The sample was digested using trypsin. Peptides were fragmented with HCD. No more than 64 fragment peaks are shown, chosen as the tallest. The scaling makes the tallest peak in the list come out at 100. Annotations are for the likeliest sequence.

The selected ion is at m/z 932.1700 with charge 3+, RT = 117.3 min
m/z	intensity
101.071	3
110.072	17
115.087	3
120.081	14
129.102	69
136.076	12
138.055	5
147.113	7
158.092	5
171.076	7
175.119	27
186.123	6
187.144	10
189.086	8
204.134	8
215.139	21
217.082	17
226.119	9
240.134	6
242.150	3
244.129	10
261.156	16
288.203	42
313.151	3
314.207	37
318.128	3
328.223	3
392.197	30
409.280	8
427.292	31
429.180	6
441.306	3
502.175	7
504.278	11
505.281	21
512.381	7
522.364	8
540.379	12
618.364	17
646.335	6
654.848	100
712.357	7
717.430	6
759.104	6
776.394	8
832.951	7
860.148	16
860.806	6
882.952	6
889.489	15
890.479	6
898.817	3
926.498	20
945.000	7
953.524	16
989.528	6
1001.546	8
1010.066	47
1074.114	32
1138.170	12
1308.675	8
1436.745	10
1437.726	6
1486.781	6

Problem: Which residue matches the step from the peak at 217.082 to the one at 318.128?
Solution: Gap 101.046: threonine (T), residue mass 101.048.

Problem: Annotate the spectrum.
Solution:
| m/z | ion |
|---|---|
| 175.119 | y(1) +R |
| 288.203 | y(2) +L |
| 504.278 | y(4) +SE |
| 989.528 | y(8) |
| 654.848 | y(10)++ +YR |
| 712.357 | y(11)++ +D |
| 832.951 | y(13)++ +IK |
| 889.489 | y(14)++ +L |
| 953.524 | y(15)++ +Q |
| 1010.066 | y(16)++ +L |
| 1074.114 | y(17)++ +K |
| 1138.170 | y(18)++ +K |
| 860.148 | y(21)+++ +TSD |
| 217.082 | b(2) +TD |
| 318.128 | b(3) +T |
| 158.092 | y(1)-NH3 |
| 244.129 | y(4)-NH3++ |
| 646.335 | y(10)-NH3++ |
| 1001.546 | y(16)-NH3++ |
| 502.175 | b(5)-H2O |
| 189.086 | a(2) |
| 926.498 | precursor-NH3+++ |
| 242.150 | int(LQ) |
| 101.071 | Q immonium |
| 136.076 | Y immonium |

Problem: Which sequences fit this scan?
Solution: TDTSDKKLQLIKDYREKVESELR (almost certain, 99%)